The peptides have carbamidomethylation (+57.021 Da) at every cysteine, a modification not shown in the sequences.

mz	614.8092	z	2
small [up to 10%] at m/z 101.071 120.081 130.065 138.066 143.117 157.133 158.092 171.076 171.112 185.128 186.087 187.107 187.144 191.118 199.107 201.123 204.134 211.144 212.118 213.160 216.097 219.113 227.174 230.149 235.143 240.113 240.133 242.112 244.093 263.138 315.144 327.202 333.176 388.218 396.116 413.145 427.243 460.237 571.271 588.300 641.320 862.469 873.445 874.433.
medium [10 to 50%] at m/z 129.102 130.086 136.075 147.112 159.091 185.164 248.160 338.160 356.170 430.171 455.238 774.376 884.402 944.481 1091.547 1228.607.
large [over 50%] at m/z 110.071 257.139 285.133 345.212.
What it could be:
1. HFAVWQDPTK [0.99]
Explained intensity: 83%; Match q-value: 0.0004; Stretches of unproven order: none
Fragment ions:
ion	m/z
Imm-Q	101.07
Imm-H	110.07
Imm-F	120.08
y1-H2O	129.10
y1-NH3	130.09
internal AV-CO	143.12
y1	147.11
Imm-W	159.09
internal AV	171.11
internal FA-CO	191.12
internal PT	199.11
internal QD-CO	216.10
internal FA	219.11
y2-H2O	230.15
internal QD	244.09
y2	248.16
a2	257.14
b2	285.13
internal WQ	315.14
y3-H2O	327.20
b3-H2O	338.16
y3	345.21
b3	356.17
a4	427.24
internal WQD	430.17
b4	455.24
y4	460.24
y5-NH3	571.27
y5	588.30
b5	641.32
y6	774.38
y7	873.45
b7	884.40
y8	944.48
y9	1091.55
p	1228.61

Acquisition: Proteins were proteolysed with trypsin. These spectra were measured on Q Exactive. Fragment m/z values are singly charged equivalents where a charge could be assigned, and as recorded otherwise.